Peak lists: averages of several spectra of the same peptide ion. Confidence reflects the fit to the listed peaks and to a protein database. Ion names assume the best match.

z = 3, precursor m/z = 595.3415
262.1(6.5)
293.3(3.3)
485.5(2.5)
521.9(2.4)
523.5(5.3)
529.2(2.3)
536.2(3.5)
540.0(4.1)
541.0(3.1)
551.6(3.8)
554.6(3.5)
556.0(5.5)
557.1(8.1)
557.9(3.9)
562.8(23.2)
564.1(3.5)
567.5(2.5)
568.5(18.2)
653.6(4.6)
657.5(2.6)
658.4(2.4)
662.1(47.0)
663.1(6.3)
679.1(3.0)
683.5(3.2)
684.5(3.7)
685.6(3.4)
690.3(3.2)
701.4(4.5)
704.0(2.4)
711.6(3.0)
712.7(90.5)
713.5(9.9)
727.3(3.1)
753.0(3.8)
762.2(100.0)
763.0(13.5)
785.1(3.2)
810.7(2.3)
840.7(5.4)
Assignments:
- b2+, 262.1
- y5+, 657.5
- y11++, 662.1
- y12++, 712.7
- y13++, 762.2
Proposed peptide: NM(+15.99)VTPDIVLQQLRLK
Confidence: high
Other contenders: -
Monoisotopic mass: 1783.0026 Da; Explained intensity: 58%; Source protein: Putative uridine kinase C227.14 (SPAC227.14, Q9UTC5); Residues: 214-228; Residues the ladder does not order: N1-M2, P5-Q10, Q11-K15

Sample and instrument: Sample origin: Schizosaccharomyces pombe. Fragmented using CID. MS2 resolution: low (0.5 m/z tolerance).